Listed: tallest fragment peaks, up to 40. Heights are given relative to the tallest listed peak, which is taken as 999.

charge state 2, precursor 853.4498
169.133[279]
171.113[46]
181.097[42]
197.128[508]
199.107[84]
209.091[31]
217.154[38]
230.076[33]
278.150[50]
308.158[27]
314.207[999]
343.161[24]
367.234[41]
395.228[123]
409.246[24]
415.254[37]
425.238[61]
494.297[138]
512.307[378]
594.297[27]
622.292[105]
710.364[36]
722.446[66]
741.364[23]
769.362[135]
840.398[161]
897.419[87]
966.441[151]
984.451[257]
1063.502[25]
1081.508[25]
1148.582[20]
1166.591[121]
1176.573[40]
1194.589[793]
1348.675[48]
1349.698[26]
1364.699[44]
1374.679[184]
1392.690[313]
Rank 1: DNLAAHFAGSPLPTPVV
P(correct): 99%
Molecular formula: C78H120N20O23; Calculated monoisotopic mass: 1704.8835 Da; Bonds covered: 12 of 16; Stretches of unproven order: D1-N2, A4-H6
Fragment ions:
| m/z | ion |
|---|---|
| 314.207 | y3 |
| 1194.589 | b12 |
| 197.128 | internal PV |
| 512.307 | y5 |
| 1392.690 | b14 |
| 169.133 | internal PV-CO |
| 984.451 | b10 |
| 1374.679 | b14-H2O |
| 840.398 | b8 |
| 966.441 | b10-H2O |
| 494.297 | y5-H2O |
| 769.362 | b7 |
| 395.228 | internal SPLP |
| 1166.591 | a12 |
| 622.292 | b6 |
| 897.419 | b9 |
| 199.107 | internal PT |
| 722.446 | y7 |
| 171.113 | internal PT-CO |
| 1364.699 | a14 |
| 181.097 | internal PT-H2O |
| 1176.573 | b12-H2O |
| 217.154 | y2 |
| 415.254 | y4 |
| 230.076 | b2 |
| 594.297 | a6 |
| 1081.508 | b11 |
| 1063.502 | b11-H2O |
| 343.161 | b3 |
| 409.246 | internal PLPT |
| 741.364 | a7 |

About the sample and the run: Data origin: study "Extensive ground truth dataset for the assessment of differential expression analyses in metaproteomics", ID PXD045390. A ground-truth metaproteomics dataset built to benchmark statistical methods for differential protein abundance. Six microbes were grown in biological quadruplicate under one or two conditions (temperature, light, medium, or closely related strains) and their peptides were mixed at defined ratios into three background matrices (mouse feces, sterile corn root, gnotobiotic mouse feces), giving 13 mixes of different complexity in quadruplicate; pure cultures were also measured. Proteins were digested with trypsin. The fragmentation method was HCD, and the measurements were made on Orbitrap Exploris 480.